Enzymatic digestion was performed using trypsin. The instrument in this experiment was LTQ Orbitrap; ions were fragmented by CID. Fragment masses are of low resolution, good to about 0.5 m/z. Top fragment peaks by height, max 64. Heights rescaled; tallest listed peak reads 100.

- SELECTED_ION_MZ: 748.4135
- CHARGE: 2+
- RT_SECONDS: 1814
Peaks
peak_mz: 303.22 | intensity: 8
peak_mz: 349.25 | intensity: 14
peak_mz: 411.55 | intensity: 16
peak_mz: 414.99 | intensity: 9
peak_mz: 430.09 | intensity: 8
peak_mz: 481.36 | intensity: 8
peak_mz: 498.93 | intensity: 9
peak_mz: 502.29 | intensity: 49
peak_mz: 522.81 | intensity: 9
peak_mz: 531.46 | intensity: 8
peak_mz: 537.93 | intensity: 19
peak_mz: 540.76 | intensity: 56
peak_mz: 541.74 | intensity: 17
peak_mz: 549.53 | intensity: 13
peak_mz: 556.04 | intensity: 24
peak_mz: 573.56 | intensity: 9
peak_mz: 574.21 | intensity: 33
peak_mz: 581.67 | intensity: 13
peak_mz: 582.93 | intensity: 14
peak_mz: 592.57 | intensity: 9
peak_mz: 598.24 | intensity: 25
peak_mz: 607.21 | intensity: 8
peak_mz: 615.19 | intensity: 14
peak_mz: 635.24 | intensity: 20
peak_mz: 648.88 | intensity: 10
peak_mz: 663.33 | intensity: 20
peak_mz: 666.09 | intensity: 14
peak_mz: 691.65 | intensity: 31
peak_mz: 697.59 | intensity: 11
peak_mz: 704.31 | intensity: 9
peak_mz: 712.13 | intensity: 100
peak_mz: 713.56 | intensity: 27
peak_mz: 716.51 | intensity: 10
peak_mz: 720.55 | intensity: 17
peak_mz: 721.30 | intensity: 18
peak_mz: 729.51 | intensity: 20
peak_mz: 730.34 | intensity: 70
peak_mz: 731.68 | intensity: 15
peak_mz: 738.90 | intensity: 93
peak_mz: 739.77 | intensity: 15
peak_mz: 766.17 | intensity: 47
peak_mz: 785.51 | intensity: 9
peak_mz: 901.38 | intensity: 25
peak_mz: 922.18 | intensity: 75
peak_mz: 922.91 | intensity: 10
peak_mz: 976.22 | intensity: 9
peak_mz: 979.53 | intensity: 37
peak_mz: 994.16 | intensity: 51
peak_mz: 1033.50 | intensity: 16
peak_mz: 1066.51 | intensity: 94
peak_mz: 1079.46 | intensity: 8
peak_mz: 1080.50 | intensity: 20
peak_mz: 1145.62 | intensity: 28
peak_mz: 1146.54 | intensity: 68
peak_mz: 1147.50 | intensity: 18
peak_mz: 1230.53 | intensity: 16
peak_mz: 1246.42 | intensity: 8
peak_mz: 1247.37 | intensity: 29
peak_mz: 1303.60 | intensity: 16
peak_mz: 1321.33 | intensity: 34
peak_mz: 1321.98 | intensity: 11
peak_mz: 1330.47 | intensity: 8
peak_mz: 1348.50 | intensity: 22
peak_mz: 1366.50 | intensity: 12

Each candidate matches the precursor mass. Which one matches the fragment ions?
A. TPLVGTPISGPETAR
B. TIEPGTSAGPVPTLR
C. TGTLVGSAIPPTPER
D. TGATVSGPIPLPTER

Selected: D, TGATVSGPIPLPTER. Series b and y, matched ions: 7 for A, 3 for B, 4 for C and 12 for D.

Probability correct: 0.99
Explained peaks:
mz,ion
502.29,y4
615.19,y5
712.13,y6
922.18,y8
979.53,y9
1066.51,y10
430.09,b5
574.21,b7
994.16,b11
1321.33,b14
598.24,y5-NH3
481.36,y9-H2O^2+
556.04,b7-H2O
766.17,b9-H2O
1303.60,b14-H2O